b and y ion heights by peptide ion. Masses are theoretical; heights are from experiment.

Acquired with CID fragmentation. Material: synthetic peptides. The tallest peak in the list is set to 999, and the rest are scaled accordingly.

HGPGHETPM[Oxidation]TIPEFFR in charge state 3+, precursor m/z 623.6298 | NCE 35
195.088 12 b2
235.132 24 y3 2+
348.179 84 y5 2+
349.162 24 b4
358.659 48 b7 2+
404.721 24 y6 2+
407.186 24 b8 2+
469.256 84 y3
480.703 96 b9 2+
486.221 48 b5
528.763 12 y8 2+
531.227 217 b10 2+
577.289 457 y9 2+
587.769 253 b11 2+
598.298 48 y4
615.263 169 b6
692.334 24 y11 2+
695.351 999 y5
700.817 24 b13 2+
716.311 301 b7
774.351 24 b14 2+
789.375 12 y13 2+
808.435 60 y6
837.901 84 y14 2+
866.412 120 y15 2+
909.483 72 y7
1056.518 12 y8
1153.571 12 y9
1174.531 24 b11

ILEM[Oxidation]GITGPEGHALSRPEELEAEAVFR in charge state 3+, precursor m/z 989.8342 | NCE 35
492.293 30 y4
503.253 10 b4
532.275 20 y9 2+
560.275 30 b5
645.322 30 y11 2+
661.824 10 b13 2+
673.359 50 b6
692.373 40 y6
723.373 50 y12 2+
761.882 10 b15 2+
766.889 40 y13 2+
774.407 30 b7
821.415 20 y7
823.431 70 y14 2+
831.428 40 b8
839.933 30 b16 2+
858.949 120 y15 2+
927.479 70 y16 2+
928.481 10 b9
934.499 40 y8
952.980 50 b18 2+
955.990 150 y17 2+
1017.502 10 b19 2+
1020.511 20 y18 2+
1057.523 10 b10
1063.542 20 y9
1069.037 350 y19 2+
1074.044 20 b20 2+
1097.548 729 y20 2+
1114.545 20 b11
1138.565 30 b21 2+
1148.072 999 y21 2+
1174.084 10 b22 2+
1204.614 100 y22 2+
1233.125 270 y23 2+
1238.605 20 b23 2+
1251.604 30 b12
1289.637 60 y11
1306.642 70 y24 2+
1322.641 20 b13
1323.658 20 b25 2+
1371.164 90 y25 2+
1435.725 20 b14

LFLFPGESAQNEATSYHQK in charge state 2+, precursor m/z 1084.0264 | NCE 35
374.244 60 b3
412.230 50 y3
521.312 40 b4
575.294 30 y4
618.365 20 b5
662.326 90 y5
746.837 20 y13 2+
763.373 90 y6
775.348 30 y14 2+
804.429 50 b7
823.874 989 y15 2+
834.410 120 y7
891.461 20 b8
897.408 559 y16 2+
953.950 190 y17 2+
962.498 30 b9
963.453 70 y8
1010.974 20 b18 2+
1027.484 60 y18 2+
1077.496 10 y9
1205.555 70 y10
1276.592 110 y11
1333.642 50 b12
1363.624 200 y12
1404.679 20 b13
1492.666 40 y13
1505.727 40 b14
1549.688 100 y14
1592.759 20 b15
1646.740 999 y15
1755.822 10 b16
1793.809 70 y16
1892.881 80 b17

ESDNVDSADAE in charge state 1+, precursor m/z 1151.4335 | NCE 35
446.152 30 b4
492.194 20 y5
545.220 100 b5
607.221 150 y6
660.247 170 b6
706.289 80 y7
747.279 110 b7
818.316 340 b8
820.332 50 y8
933.343 519 b9
935.359 20 y9
1004.380 999 b10
1022.391 30 y10